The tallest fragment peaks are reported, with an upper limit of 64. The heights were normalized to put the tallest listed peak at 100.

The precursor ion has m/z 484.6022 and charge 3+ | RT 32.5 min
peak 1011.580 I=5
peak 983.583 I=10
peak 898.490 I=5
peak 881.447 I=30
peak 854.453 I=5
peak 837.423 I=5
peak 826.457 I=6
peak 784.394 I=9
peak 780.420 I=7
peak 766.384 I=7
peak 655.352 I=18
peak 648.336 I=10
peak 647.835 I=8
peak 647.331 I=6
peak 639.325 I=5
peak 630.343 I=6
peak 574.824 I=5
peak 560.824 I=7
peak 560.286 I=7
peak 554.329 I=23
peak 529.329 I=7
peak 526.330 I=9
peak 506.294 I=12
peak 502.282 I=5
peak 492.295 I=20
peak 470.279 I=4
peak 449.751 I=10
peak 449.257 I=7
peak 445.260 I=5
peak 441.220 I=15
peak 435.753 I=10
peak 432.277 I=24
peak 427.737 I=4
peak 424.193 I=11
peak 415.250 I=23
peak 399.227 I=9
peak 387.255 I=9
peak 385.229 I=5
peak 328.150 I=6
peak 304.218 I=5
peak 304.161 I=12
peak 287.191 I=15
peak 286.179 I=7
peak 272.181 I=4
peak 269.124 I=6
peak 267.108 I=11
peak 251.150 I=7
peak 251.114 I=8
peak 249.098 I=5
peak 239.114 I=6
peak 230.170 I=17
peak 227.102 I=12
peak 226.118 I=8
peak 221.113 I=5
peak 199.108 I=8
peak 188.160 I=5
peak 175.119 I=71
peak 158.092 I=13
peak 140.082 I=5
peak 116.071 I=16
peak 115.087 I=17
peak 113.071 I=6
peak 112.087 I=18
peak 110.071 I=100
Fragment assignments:
175.12,y1
304.16,y2
441.22,y3
221.11,y3++
655.35,y5
784.39,y6
881.45,y7
287.19,b1
415.25,b2
286.18,b3++
399.23,b5++
898.49,b6
449.75,b6++
1011.58,b7
506.29,b7++
574.82,b8++
158.09,y1-NH3
424.19,y3-NH3
766.38,y6-H2O
554.33,b3-NH3
780.42,b5-NH3
630.34,b9-H2O++
387.26,a2
983.58,a7
199.11,int PE-CO
227.10,int PE
239.11,int HE-CO
249.10,int HE-H2O
251.15,int LH
267.11,int HE
328.15,int PET
110.07,imm(H)
112.09,imm(R-NH3)
230.17,whole tag
Top candidate: (+229.16)-GQRPETLHER (prob. 99%)
Modifications: a TMT 6/10/11-plex tag on the N-terminus
Formula: C58[13C]4H103N20[15N]O19
Precursor mass error: +0.3 ppm
Explained intensity: 69%
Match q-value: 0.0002
Species: Homo sapiens
Precursor neutral mass: 1450.785 Da
Order not fixed by the main ion series: none

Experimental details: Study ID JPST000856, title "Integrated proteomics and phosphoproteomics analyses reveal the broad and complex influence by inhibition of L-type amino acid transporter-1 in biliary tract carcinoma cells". Origin (species): Homo sapiens. Digestion of the proteins employed trypsin. The data come from Q Exactive.